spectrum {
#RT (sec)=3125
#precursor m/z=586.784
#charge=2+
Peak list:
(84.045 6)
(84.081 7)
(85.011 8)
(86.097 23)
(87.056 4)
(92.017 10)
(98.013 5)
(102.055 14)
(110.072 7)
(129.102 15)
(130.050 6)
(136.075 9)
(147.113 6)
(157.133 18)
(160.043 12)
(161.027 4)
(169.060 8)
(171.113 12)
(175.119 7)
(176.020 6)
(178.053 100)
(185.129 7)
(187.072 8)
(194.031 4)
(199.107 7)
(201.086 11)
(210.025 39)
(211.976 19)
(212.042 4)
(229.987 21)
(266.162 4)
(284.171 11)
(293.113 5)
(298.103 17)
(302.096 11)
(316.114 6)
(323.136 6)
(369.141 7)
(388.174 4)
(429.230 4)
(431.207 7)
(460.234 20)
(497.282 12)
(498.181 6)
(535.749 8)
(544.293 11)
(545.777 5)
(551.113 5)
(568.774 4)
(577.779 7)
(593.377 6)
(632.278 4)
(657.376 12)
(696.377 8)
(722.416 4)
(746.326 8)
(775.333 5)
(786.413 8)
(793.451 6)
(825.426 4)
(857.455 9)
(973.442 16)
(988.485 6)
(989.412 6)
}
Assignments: {"y1": 147.113, "y2": 284.171, "y3": 431.207, "y4": 544.293, "y5": 657.376, "y6": 786.413, "y7": 857.455, "y7(2+)": 429.230, "b2": 187.072, "b3": 316.114, "y1-18": 129.102, "y2-18": 266.162, "y5-64": 593.377, "y6-64": 722.416, "b2-18": 169.060, "b3-18": 298.103, "b4-18": 369.141, "b5-18": 498.181, "a1": 102.055, "prec-18(2+)": 577.779, "immonium E-18": 84.045, "immonium K-17": 84.081, "immonium L/I": 86.097, "immonium H": 110.072}
Best match: EGEAEILM(ox)HK (0.99)
Modified residues: oxidation on M8 | Explained intensity: 32% | Bond coverage: 8 of 9 | Order not fixed by the main ion series: E1-G2

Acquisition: The enzyme used for digestion was trypsin. Spectra from Q Exactive.